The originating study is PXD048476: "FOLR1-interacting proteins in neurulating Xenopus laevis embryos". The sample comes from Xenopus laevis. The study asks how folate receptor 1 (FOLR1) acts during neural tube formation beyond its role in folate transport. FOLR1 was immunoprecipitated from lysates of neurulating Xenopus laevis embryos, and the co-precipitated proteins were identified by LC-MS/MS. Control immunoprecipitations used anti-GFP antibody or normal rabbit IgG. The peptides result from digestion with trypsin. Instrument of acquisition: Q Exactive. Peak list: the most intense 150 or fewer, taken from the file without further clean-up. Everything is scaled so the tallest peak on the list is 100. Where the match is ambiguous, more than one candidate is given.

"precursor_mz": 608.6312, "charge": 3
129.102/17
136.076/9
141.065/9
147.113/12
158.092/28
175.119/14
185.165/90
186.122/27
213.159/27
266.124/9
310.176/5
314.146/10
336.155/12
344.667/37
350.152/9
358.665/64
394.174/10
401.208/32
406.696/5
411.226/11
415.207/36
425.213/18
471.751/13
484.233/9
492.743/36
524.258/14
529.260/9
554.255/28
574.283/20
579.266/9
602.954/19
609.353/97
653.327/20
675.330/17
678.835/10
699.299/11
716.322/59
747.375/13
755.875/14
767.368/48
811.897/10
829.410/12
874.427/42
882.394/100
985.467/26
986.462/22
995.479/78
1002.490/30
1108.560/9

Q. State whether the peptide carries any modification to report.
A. Yes. What should be reported: deamidation on N9.

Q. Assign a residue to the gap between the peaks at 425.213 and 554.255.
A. Spacing 129.042 -> glutamate (E), residue mass 129.043.

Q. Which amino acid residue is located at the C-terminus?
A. Arginine (R)

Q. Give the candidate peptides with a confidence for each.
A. NAQHQHILN(+0.98)NVESYR - 99%

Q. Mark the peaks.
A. 175.119 (y1), 425.213 (y3), 554.255 (y4), 653.327 (y5), 767.368 (y6), 882.394 (y7), 995.479 (y8), 1108.560 (y9), 755.875 (y12^2), 314.146 (b3), 579.266 (b5), 716.322 (b6), 358.665 (b6^2), 829.410 (b7), 415.207 (b7^2), 471.751 (b8^2), 529.260 (b9^2), 678.835 (y11-NH3^2), 699.299 (b6-NH3), 350.152 (b6-NH3^2), 406.696 (b7-NH3^2), 158.092 (a2), 602.954 (p-NH3^3), 266.124 (QH internal), 136.076 (Imm-Y)

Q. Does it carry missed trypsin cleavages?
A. Zero missed sites.